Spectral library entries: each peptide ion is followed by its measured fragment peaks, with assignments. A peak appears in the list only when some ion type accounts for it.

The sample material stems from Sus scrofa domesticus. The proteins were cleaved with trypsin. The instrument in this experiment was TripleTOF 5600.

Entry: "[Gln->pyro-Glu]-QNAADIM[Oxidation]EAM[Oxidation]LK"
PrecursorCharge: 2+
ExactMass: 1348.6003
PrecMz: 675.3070
mz_array: [129.102,226.082,258.105,269.123,297.118,340.161,348.121,351.130,368.154,407.233,414.268,434.219,447.192,466.149,478.266,483.180,562.765,596.260,607.306,643.304,666.307,690.347,736.333,743.303,754.344,803.434,867.428,918.462,964.455,982.455,989.490,1035.490,1053.484,1090.415]
intensity_array: [12.4,26.9,22.5,18.5,89.0,18.5,13.6,14.9,34.3,17.4,9.9,7.5,8.0,7.5,18.7,92.6,7.4,14.9,50.8,14.9,8.8,36.8,7.6,10.1,100.0,22.8,58.6,38.8,11.1,96.5,11.3,11.1,18.7,8.8]
ion: ["y1-H2O","b2","int AAD","a3","b3","a4","int M[Oxidation]EA","b4-NH3","b4","y3","y4-CH4SO","y7^2","int ADIM[Oxidation]","b5-NH3","y4","b5","y10^2","b6","y5","parent-CH4SO^2","parent-H2O^2","y6-CH4SO","y6-H2O","b7","y6","y7-CH4SO","y7","y8-CH4SO","y8-H2O","y8","y9-CH4SO","y9-H2O","y9","b10"]
ID confidence: 99%